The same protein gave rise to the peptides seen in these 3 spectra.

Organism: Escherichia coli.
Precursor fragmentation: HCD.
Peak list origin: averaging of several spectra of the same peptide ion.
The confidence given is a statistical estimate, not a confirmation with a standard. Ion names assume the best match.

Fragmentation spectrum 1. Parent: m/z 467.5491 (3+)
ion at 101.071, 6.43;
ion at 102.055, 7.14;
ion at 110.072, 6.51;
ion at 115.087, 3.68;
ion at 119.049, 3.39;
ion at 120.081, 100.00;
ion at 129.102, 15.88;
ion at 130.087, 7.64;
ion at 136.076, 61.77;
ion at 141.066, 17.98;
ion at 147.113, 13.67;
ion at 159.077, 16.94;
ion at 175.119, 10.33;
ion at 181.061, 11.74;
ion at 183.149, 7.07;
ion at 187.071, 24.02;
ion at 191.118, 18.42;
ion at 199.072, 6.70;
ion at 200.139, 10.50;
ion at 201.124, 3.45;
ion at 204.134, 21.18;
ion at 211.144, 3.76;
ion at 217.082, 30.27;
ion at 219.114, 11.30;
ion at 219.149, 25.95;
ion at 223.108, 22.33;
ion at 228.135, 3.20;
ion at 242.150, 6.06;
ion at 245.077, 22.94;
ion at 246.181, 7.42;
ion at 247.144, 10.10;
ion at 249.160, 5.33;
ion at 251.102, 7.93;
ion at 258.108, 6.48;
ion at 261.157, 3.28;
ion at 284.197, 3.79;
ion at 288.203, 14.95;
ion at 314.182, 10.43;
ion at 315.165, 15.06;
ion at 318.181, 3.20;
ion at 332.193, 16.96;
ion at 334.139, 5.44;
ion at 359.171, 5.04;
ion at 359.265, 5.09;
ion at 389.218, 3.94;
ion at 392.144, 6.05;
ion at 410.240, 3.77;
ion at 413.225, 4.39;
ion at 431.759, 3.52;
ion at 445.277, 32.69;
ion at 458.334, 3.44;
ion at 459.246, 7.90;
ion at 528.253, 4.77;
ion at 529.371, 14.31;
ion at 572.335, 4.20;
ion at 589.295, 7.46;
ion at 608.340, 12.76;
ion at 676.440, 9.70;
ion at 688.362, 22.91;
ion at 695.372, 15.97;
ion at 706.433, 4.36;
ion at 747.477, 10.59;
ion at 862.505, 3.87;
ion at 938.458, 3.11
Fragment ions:
120.081 imm(F)
136.076 imm(Y)
445.277 y4
217.082 a2
187.071 internal AD
245.077 b2
223.108 internal SY-CO
204.134 y2
191.118 internal FA-CO
141.066 internal AS-H2O
332.193 y3
159.077 internal AS
695.372 y6
129.102 y1-H2O
315.165 y3-NH3
147.113 y1
608.340 y5
219.114 internal FA
314.182 y3-H2O
251.102 internal SY
130.087 y1-NH3
102.055 imm(E)
101.071 imm(Q)
242.150 internal LQ
392.144 b3
334.139 internal FAD
938.458 y9
Assignment: DEFADGASYLQGK
Assignment confidence: high, 99%
Runners-up: none

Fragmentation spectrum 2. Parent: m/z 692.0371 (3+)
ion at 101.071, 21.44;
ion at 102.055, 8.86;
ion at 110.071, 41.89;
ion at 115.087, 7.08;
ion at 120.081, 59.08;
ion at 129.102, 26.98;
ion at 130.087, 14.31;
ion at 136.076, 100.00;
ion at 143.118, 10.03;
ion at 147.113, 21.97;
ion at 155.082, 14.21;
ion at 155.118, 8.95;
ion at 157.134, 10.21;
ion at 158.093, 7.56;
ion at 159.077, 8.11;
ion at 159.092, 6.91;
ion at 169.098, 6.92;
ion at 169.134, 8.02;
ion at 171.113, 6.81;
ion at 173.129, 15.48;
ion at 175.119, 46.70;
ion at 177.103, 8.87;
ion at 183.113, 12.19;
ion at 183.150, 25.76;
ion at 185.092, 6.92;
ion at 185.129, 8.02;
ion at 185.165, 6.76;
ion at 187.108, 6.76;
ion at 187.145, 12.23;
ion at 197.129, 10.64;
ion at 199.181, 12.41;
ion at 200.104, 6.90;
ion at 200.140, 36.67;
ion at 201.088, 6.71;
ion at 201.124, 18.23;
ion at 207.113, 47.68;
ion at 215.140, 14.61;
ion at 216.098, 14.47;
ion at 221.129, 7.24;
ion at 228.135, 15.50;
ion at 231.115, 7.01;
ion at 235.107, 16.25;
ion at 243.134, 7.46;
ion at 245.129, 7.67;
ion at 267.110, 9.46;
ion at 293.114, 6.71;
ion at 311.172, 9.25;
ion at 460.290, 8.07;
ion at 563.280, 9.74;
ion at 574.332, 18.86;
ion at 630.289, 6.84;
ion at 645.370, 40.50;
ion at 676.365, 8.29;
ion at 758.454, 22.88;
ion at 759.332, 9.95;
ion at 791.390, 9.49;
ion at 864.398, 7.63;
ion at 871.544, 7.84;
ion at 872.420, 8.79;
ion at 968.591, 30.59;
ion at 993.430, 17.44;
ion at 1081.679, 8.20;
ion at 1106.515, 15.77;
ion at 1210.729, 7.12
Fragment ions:
136.076 imm(Y)
207.113 a2
175.119 y1
110.071 imm(H)
645.370 y6
968.591 y9
758.454 y7
574.332 y5
201.124 internal SL
993.430 b8
235.107 b2
1106.515 b9
173.129 internal SL-CO
215.140 internal TI
216.098 internal NT
187.145 internal TI-CO
183.113 internal SL-H2O
197.129 internal TI-H2O
157.134 internal IA-CO
267.110 internal HE
102.055 imm(E)
1081.679 y10
460.290 y4
185.129 internal IA
871.544 y8
864.398 b7
158.093 y1-NH3
243.134 internal EL
1210.729 y11
293.114 internal YE
Assignment: AYYESLHELPLIANTIAR
Assignment confidence: high, 99%
Runners-up: none

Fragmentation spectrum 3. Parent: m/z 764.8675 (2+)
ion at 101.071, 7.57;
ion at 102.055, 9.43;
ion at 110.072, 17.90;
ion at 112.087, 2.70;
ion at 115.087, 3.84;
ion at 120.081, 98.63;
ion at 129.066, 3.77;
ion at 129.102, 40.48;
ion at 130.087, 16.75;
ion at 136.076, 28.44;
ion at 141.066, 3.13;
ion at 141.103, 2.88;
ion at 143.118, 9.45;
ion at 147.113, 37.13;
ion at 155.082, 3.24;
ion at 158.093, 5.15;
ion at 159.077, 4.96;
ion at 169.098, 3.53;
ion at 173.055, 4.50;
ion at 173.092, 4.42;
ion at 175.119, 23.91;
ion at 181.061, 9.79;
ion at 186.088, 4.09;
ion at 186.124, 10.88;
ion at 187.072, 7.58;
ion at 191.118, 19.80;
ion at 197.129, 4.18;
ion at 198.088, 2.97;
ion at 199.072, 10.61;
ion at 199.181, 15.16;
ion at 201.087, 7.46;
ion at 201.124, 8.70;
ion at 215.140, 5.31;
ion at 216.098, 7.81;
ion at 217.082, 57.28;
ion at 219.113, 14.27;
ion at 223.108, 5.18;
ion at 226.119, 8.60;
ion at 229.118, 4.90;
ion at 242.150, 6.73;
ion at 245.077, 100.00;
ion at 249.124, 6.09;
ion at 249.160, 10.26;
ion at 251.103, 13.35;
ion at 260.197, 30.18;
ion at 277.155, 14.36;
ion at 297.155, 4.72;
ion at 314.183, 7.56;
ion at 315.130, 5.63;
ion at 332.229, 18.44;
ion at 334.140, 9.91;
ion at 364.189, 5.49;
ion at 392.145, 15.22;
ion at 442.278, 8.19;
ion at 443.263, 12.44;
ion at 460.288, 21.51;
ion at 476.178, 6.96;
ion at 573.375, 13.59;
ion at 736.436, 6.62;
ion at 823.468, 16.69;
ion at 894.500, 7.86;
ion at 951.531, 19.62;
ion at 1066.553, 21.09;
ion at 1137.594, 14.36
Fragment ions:
245.077 b2
120.081 imm(F)
217.082 a2
129.102 y1-H2O
147.113 y1
136.076 imm(Y)
460.288 y4
1066.553 y10
191.118 internal FA-CO
951.531 y9
332.229 y3
130.087 y1-NH3
823.468 y7
392.145 b3
277.155 internal YL
1137.594 y11
219.113 internal FA
573.375 y5
251.103 internal SY
443.263 y4-NH3
186.124 internal GK
249.160 internal YL-CO
334.140 internal FAD
102.055 imm(E)
442.278 y4-H2O
894.500 y8
216.098 internal GAS
187.072 internal AD
101.071 imm(Q)
314.183 internal QGK
242.150 internal LQ
736.436 y6
315.130 internal ADGA
364.189 internal SYL
223.108 internal SY-CO
158.093 internal QG-CO
159.077 internal AS
173.055 internal DG
186.088 internal QG
129.066 internal GA
141.066 internal AS-H2O
198.088 internal GAS-H2O
Assignment: DEFADGASYLQGKK
Assignment confidence: high, 99%
Runners-up: none

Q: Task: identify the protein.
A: Ketol-acid reductoisomerase (NADP(+)) (ilvC, P05793).

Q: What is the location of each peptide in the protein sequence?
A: DEFADGASYLQGK (26-38), DEFADGASYLQGKK (26-39), AYYESLHELPLIANTIAR (386-403).

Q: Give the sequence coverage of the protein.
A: They account for 32 of the protein's 491 residues (7%).